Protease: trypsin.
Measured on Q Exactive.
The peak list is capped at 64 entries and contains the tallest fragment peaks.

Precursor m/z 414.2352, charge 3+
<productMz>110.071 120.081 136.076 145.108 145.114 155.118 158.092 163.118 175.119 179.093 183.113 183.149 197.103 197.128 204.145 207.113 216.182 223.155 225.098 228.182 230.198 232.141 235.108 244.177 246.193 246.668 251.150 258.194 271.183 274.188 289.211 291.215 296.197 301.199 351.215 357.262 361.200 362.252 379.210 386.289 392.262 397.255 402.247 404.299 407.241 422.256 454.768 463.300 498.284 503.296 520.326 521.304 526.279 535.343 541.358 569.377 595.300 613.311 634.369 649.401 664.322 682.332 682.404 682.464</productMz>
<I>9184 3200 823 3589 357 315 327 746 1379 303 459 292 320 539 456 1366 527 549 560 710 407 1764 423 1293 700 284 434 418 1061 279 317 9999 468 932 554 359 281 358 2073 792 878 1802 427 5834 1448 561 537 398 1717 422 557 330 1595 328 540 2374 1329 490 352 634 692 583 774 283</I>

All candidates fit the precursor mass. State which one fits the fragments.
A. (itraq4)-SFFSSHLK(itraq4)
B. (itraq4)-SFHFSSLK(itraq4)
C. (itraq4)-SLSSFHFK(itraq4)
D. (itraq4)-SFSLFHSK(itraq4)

Selected: A, (itraq4)-SFFSSHLK(itraq4). Matched b and y ion counts: 8 for A, 4 for B, 2 for C and 3 for D.

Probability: 99%
Fragment ions: [(110.071, "imm H"), (120.081, "imm F"), (145.108, "whole tag"), (197.103, "int. SH-CO"), (204.145, "a1+"), (207.113, "int. FS-CO"), (223.155, "int. HL-CO"), (225.098, "int. SH"), (232.141, "b1+"), (235.108, "int. FS"), (251.150, "int. HL"), (271.183, "y3++"), (274.188, "y1-NH3+"), (291.215, "y1+"), (351.215, "a2+"), (361.200, "b2-H2O+"), (379.210, "b2+"), (386.289, "y2-H2O+"), (404.299, "y2+"), (498.284, "a3+"), (526.279, "b3+"), (541.358, "y3+"), (595.300, "b4-H2O+"), (613.311, "b4+"), (682.332, "b5-H2O+")]